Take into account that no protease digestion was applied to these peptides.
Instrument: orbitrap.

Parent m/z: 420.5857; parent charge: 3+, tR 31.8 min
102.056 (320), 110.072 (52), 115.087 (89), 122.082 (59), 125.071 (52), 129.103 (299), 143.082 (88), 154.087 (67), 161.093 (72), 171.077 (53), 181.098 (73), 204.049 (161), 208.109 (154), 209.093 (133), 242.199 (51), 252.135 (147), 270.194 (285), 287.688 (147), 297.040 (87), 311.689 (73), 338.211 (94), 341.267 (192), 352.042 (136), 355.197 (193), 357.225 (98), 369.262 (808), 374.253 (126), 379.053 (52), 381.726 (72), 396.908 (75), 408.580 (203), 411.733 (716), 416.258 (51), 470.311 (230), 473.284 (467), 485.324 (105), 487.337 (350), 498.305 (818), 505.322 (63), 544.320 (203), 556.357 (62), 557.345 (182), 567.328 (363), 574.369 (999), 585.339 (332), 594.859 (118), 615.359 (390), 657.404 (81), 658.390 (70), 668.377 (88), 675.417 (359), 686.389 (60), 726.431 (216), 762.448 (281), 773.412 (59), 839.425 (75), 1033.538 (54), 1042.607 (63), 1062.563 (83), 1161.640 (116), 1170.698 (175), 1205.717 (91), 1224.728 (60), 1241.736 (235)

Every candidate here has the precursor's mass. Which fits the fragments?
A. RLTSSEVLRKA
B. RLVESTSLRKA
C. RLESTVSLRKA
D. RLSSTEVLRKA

B fits best. Matched b and y fragment ions: 6 for A, 16 for B, 9 for C and 7 for D.

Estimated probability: 99%
Labelled peaks: 374.253 is y3, 487.337 is y4, 574.369 is y5, 287.688 is y5^2+, 675.417 is y6, 338.211 is y6^2+, 762.448 is y7, 381.726 is y7^2+, 270.194 is b2, 369.262 is b3, 498.305 is b4, 585.339 is b5, 686.389 is b6, 773.412 is b7, 1042.607 is b9, 1170.698 is b10, 357.225 is y3-17, 470.311 is y4-17, 556.357 is y5-18, 557.345 is y5-17, 657.404 is y6-18, 658.390 is y6-17, 567.328 is b5-18, 668.377 is b6-18, 242.199 is a2, 341.267 is a3, 485.324 is internal-SLRK, 102.056 is imm E